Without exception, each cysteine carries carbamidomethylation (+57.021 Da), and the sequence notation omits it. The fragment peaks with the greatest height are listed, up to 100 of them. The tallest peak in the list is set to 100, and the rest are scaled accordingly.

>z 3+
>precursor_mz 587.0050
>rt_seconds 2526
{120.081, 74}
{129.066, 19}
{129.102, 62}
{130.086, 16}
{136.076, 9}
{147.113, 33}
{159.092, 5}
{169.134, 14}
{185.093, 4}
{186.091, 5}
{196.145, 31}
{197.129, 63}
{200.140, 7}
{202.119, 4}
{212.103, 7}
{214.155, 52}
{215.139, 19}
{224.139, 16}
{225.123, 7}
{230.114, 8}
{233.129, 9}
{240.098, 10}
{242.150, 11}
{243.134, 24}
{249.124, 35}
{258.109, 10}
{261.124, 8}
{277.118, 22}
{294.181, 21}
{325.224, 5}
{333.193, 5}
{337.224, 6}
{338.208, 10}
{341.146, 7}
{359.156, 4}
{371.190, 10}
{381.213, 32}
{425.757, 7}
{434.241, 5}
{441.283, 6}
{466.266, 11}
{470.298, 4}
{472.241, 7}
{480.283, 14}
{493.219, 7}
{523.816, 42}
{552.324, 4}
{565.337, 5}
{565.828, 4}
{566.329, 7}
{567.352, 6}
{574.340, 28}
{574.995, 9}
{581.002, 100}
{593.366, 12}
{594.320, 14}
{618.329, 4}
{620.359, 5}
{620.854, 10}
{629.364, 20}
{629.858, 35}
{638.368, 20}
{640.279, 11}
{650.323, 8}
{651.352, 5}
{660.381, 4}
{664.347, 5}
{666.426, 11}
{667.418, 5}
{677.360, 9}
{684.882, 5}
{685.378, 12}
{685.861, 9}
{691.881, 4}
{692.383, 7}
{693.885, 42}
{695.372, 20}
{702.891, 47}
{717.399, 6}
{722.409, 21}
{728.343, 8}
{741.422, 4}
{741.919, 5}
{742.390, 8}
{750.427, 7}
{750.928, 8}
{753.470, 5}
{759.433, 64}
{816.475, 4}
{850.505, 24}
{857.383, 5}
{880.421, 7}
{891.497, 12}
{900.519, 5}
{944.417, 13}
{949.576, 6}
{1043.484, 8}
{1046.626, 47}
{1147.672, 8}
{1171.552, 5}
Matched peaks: 147.113 (y_1) | 294.181 (y_2) | 381.213 (y_3) | 480.283 (y_4) | 593.366 (y_5) | 722.409 (y_6) | 850.505 (y_7) | 425.757 (y_7++) | 949.576 (y_8) | 1046.626 (y_9) | 523.816 (y_9++) | 1147.672 (y_10) | 574.340 (y_10++) | 638.368 (y_11++) | 702.891 (y_12++) | 759.433 (y_13++) | 242.150 (b_2) | 129.102 (y_1-H2O) | 130.086 (y_1-NH3) | 565.337 (y_10-H2O++) | 565.828 (y_10-NH3++) | 629.364 (y_11-H2O++) | 629.858 (y_11-NH3++) | 693.885 (y_12-H2O++) | 750.427 (y_13-H2O++) | 224.139 (b_2-H2O) | 225.123 (b_2-NH3) | 337.224 (b_3-H2O) | 338.208 (b_3-NH3) | 466.266 (b_4-H2O) | 594.320 (b_5-H2O) | 695.372 (b_6-H2O) | 891.497 (b_8-H2O) | 214.155 (a_2) | 581.002 (precursor-H2O+++) | 169.134 (int. PV-CO) | 197.129 (int. PV) | 202.119 (int. QT-CO) | 212.103 (int. QT-H2O) | 215.139 (int. LE-CO) | 230.114 (int. QT) | 240.098 (int. EQ-H2O) | 243.134 (int. LE) | 258.109 (int. EQ) | 325.224 (int. PVK) | 341.146 (int. EQT-H2O) | 359.156 (int. EQT) | 371.190 (int. LEQ) | 470.298 (int. VKEL) | 472.241 (int. LEQT) | 567.352 (int. PVKEL) | 120.081 (imm. F) | 750.928 (y_13-H2O++ isotope)
Candidates, best first:
  QILEQTPVKELVSFK: 99%
Modified residues: none; Calculated monoisotopic mass: 1757.9927 Da; Intensity explained: 75%; Neutral mass: 1757.993 Da

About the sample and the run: The sample: run type: standard. Tandem mass spectra were obtained by HCD. Source: synthetic peptides.